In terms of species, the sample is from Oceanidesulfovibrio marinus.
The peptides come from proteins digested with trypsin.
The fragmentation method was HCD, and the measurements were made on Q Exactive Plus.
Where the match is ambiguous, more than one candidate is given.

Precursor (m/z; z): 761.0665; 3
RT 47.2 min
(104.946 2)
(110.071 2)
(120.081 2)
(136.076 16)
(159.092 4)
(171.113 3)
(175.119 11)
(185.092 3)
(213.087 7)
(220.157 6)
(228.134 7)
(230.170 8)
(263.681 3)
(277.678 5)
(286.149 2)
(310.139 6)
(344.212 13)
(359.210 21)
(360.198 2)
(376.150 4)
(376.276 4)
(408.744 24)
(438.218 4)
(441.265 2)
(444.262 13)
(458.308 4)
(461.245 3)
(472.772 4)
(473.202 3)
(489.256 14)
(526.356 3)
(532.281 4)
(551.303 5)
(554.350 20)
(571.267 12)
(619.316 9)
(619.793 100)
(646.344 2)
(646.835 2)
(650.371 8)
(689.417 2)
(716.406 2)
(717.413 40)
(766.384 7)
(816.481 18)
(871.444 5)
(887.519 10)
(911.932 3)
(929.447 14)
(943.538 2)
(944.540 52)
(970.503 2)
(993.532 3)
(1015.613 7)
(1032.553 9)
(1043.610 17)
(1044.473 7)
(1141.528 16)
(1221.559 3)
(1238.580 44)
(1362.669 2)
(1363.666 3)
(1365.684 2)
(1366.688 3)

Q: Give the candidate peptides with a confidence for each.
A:
1. (tmt)-NPLYVAGVPPDYFSATGQR | 99%

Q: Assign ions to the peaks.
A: 120.081 imm F, 136.076 imm Y, 171.113 VA internal, 175.119 y1, 185.092 PD-CO internal, 213.087 PD internal, 228.134 VAG internal, 230.170 tag ion, 286.149 y2-NH3, 310.139 PPD internal, 344.212 b1, 360.198 y3, 376.150 PDY internal, 441.265 b2, 461.245 y4, 473.202 PPDY internal, 526.356 a3, 532.281 y5, 554.350 b3, 571.267 y10 2+, 619.316 y6, 619.793 y11 2+, 689.417 a4, 717.413 b4, 766.384 y7, 816.481 b5, 887.519 b6, 929.447 y8, 944.540 b7, 1015.613 a8, 1043.610 b8, 1044.473 y9, 1141.528 y10, 1221.559 y11-NH3, 1238.580 y11

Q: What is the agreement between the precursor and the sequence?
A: Since the calculated m/z is 761.0653, the error works out to +1.5 ppm.

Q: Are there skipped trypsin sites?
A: None were missed.

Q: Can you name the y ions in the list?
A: y1, y3, y4, y5, y6, y7, y8, y9, y10 and y11.

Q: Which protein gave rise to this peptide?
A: 4-alpha-glucanotransferase (malQ, A0A6P1ZKN4), residues 242 to 260.